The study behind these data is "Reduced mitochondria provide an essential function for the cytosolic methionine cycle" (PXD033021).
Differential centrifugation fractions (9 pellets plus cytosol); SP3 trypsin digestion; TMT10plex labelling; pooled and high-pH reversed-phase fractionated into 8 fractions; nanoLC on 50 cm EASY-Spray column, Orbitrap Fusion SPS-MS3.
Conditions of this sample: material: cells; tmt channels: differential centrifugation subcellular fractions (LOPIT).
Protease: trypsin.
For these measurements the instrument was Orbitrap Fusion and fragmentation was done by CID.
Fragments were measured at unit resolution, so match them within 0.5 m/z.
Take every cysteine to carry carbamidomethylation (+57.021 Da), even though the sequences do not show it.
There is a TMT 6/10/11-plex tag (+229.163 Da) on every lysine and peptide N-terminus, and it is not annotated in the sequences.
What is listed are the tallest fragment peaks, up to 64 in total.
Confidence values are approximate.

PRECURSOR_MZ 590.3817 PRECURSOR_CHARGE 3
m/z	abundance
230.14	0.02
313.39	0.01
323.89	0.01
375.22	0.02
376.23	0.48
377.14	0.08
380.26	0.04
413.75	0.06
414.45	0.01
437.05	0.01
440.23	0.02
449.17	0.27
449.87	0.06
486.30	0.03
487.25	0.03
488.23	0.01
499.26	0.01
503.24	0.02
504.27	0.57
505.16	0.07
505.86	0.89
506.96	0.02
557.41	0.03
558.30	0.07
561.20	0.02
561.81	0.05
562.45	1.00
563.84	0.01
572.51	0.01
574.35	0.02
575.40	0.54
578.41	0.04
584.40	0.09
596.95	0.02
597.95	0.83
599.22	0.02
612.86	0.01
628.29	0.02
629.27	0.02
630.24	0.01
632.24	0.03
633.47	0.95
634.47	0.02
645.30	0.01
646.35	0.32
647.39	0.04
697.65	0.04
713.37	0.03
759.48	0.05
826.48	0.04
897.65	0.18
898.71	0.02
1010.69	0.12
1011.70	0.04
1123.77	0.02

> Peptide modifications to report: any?
No, none to report.

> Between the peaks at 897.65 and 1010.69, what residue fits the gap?
The interval measures 113.04 and matches leucine or isoleucine (L/I), residue mass 113.08.

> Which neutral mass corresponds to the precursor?
1768.123 Da, found by subtracting 1.00728 from the m/z and multiplying the difference by 3.

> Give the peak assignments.
376.23 = y1+ +K; 504.27 = y2+ +Q; 575.40 = y3+ +A; 646.35 = y4+ +A; 759.48 = y5+ +L; 380.26 = y5++; 713.37 = b5+; 826.48 = b6+ +L; 413.75 = b6++; 897.65 = b7+ +A; 449.17 = b7++; 1010.69 = b8+ +L; 505.86 = b8++; 1123.77 = b9+ +L; 562.45 = b9++; 597.95 = b10++ +A; 633.47 = b11++ +A; 697.65 = b12++ +Q; 486.30 = y2-H2O+; 487.25 = y2-NH3+; 558.30 = y3-NH3+; 628.29 = y4-H2O+; 629.27 = y4-NH3+; 377.14 = y1+ M+1; 488.23 = y2-NH3+ M+1; 505.16 = y2+ M+1; 647.39 = y4+ M+1; 898.71 = b7+ M+1; 1011.70 = b8+ M+1

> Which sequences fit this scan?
{"LLEGALALLAAQK": 0.99}

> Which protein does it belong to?
Uncharacterized protein (PAPYR_1637, A0ABQ8US25), residues 207 to 219.

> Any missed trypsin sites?
No.

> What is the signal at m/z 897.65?
The signal at m/z 897.65 corresponds to b7+, namely the first 7 residues (LLEGALA), charge 1+.

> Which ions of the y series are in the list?
y1, y2, y3, y4 and y5.